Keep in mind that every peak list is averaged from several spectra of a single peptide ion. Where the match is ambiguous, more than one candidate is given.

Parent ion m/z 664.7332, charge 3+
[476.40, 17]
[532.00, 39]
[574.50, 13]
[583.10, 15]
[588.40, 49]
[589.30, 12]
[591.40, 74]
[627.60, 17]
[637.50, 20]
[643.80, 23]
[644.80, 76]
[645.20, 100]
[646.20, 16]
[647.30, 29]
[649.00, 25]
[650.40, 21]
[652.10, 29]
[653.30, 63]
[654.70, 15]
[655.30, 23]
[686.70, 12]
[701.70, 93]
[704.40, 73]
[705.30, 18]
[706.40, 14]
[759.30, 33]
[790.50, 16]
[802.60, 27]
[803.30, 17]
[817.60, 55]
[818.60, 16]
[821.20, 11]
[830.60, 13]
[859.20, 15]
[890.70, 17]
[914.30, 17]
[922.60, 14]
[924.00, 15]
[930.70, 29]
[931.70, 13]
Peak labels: y4 = 476.40; b9²⁺ = 532.00; b10²⁺ = 588.40; y5 = 591.40; b11²⁺ = 645.20; b12²⁺ = 701.70; y6 = 704.40; y6 iso1 = 705.30; b13²⁺ = 759.30; b14²⁺ = 802.60; y7 = 817.60; y7 iso1 = 818.60; b15²⁺ = 859.20; y15²⁺ = 890.70; y8 = 930.70; y8 iso1 = 931.70
Hits:
1) LVEHKKDVIILLDSITR, probability 0.99
PTMs: none
Formula: C90H158N24O26
Monoisotopic mass: 1991.1779 Da
Intensity explained: 56%
Backbone bonds with an ion: 8 of 16
Protein match: Transcription termination factor Rho (rho, P0AG30)
Residues whose order the peaks leave open: L1-V2, E3-I9, T16-R17

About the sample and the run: The sample was prepared from Escherichia coli. Fragmentation by CID. Fragment tolerance: 0.5 m/z.